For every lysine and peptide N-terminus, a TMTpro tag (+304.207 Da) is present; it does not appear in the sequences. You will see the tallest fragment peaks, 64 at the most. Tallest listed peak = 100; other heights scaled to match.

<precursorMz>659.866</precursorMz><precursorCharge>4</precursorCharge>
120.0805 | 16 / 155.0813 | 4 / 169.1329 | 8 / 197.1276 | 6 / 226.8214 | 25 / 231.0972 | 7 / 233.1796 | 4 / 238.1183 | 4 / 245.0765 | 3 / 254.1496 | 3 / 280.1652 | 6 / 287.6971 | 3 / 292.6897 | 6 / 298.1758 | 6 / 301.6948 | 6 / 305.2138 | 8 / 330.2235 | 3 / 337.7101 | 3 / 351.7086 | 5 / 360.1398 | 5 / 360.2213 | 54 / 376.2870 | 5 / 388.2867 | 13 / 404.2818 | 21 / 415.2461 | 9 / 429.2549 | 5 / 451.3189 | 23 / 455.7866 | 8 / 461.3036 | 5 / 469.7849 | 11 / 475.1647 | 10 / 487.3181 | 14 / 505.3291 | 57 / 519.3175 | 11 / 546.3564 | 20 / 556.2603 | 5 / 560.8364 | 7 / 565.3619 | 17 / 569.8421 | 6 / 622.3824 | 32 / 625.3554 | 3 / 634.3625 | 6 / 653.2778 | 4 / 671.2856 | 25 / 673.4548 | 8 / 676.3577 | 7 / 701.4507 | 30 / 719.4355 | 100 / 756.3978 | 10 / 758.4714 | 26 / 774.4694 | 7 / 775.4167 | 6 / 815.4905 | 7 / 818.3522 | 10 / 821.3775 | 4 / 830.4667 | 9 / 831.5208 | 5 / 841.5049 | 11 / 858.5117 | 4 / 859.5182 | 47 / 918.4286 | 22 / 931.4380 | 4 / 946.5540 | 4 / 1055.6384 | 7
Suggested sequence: VTPVGTPVTEEDFLQPGNK 99%
Modifications: only the fixed ones; Share of listed intensity explained: 71%; Bonds covered: 11 of 18
Annotation: {"y1": 451.3189, "y2": 565.3619, "y3": 622.3824, "y4": 719.4355, "y4^2+": 360.2213, "y9^2+": 676.3577, "b1": 404.2818, "b2": 505.3291, "b4": 701.4507, "b5": 758.4714, "b6": 859.5182, "b8": 1055.6384, "y4-NH3^2+": 351.7086, "y5-NH3": 830.4667, "b2-H2O": 487.3181, "b6-H2O": 841.5049, "a1": 376.2870, "a4": 673.4548, "a6": 831.5208, "internal PG": 155.0813, "internal PV-CO": 169.1329, "internal PV": 197.1276, "internal TE": 231.0972, "internal ED": 245.0765, "internal PVG": 254.1496, "internal TPV-H2O": 280.1652, "internal TPV": 298.1758, "internal TEE": 360.1398, "internal TEED": 475.1647, "internal PVTEE": 556.2603, "internal PVTEED": 671.2856, "Imm-F": 120.0805, "whole tag": 305.2138}
Probably co-isolated: GLAIDTALPSGEEFPR, charge 3, m/z 659.69; its peaks: b3 546.3564, b5 774.4694, y7 821.3775, y8 918.4286, b7 946.5540

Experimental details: The protease used was trypsin. The data come from Orbitrap Fusion Lumos.